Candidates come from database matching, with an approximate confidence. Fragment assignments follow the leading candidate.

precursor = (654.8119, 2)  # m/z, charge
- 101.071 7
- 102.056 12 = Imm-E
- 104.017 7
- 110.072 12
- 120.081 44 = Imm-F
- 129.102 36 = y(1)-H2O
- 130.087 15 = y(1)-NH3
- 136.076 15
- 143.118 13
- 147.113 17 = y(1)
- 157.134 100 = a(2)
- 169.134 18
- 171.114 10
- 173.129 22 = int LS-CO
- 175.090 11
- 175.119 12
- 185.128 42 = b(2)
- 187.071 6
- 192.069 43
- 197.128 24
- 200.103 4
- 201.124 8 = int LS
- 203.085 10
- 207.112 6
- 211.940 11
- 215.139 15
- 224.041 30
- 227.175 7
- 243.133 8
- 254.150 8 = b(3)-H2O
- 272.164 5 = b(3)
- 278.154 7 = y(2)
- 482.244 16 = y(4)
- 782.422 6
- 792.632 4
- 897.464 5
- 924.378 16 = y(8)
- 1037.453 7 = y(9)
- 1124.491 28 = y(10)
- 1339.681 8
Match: ALSLN[Ammonia-loss]ETDGFMK
Conf.: 70%
Precursor neutral mass: 1307.609 Da

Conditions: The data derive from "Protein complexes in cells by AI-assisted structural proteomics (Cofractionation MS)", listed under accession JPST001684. Sample species: Bacillus subtilis subsp. subtilis str. 168. Experimental condition: strain: 168. Digestion of the proteins employed trypsin. Mass spectrometer: Q Exactive.